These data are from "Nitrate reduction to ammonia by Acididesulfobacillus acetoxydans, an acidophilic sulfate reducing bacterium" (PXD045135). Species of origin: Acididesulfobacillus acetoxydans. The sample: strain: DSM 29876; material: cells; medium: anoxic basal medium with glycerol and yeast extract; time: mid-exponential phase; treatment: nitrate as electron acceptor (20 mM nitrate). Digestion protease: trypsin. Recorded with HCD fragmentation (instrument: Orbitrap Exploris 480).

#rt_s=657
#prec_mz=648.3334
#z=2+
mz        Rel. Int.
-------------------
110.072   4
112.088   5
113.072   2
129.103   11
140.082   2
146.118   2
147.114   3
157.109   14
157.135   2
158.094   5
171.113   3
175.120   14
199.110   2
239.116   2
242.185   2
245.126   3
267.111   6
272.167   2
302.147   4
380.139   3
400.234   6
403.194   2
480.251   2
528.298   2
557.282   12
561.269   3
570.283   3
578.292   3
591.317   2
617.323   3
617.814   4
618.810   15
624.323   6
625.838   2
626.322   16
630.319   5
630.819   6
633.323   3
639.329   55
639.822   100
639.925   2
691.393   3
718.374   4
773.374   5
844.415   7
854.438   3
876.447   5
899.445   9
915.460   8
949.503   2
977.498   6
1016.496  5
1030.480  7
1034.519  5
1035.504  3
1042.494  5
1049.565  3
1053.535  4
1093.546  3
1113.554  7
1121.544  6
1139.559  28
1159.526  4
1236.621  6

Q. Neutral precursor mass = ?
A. 1294.652 Da, i.e. (m/z − 1.00728) × 2.

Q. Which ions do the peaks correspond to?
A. [(175.120, "y1"), (578.292, "y6"), (854.438, "y8"), (1042.494, "y10"), (1139.559, "y11"), (570.283, "y11 2+"), (718.374, "b6"), (876.447, "b8"), (977.498, "b9"), (1034.519, "b10"), (1121.544, "b11"), (561.269, "b11 2+"), (157.109, "y1-H2O"), (158.094, "y1-NH3"), (245.126, "y2-NH3"), (302.147, "y3-NH3"), (403.194, "y4-NH3"), (480.251, "b9-H2O 2+"), (1016.496, "b10-H2O"), (949.503, "a9"), (1093.546, "a11"), (639.329, "precursor-H2O 2+"), (639.822, "precursor-NH3 2+"), (171.113, "internal IG"), (112.088, "imm. R-NH3")]

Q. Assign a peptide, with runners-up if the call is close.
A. RPGMYIGTTGSR
Probability correct: 0.99

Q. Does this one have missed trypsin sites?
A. None were missed.

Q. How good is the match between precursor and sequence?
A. Error +5.4 ppm vs. calculated m/z 648.3299.

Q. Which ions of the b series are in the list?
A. b6, b8, b9, b10 and b11.